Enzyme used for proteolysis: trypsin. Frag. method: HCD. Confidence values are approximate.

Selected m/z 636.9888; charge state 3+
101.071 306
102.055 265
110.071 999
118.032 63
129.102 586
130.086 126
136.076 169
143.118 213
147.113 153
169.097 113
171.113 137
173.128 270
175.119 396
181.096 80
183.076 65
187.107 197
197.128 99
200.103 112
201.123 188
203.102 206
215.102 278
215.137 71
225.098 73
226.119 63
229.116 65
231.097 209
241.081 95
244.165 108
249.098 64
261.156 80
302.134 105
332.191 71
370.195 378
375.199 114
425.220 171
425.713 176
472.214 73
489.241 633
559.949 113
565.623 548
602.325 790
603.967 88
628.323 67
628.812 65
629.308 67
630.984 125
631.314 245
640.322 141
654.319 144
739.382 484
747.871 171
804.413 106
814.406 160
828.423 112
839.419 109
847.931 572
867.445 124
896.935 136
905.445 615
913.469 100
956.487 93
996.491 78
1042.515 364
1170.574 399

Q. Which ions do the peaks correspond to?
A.
175.119 y1 +R
375.199 y3 +AE
489.241 y4 +N
602.325 y5 +L
739.382 y6 +H
370.195 y6 2+
867.445 y7 +Q
996.491 y8 +E
747.871 y12 2+
804.413 y13 2+ +L
847.931 y14 2+ +S
565.623 y14 3+
905.445 y15 2+ +D
603.967 y15 3+
215.102 b2 +VD
302.134 b3 +S
814.406 b7
913.469 b8 +V
1042.515 b9 +E
1170.574 b10 +Q
654.319 b11 2+ +H
472.214 y4-NH3
425.220 y7-H2O 2+
425.713 y7-NH3 2+
839.419 y14-NH3 2+
896.935 y15-NH3 2+
187.107 a2
630.984 precursor-H2O 3+
631.314 precursor-NH3 3+
173.128 internal SL-CO
201.123 internal SL
229.116 internal EV
101.071 imm. Q
102.055 imm. E
110.071 imm. H

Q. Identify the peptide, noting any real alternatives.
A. VDSLNREVEQHLNAER (0.99)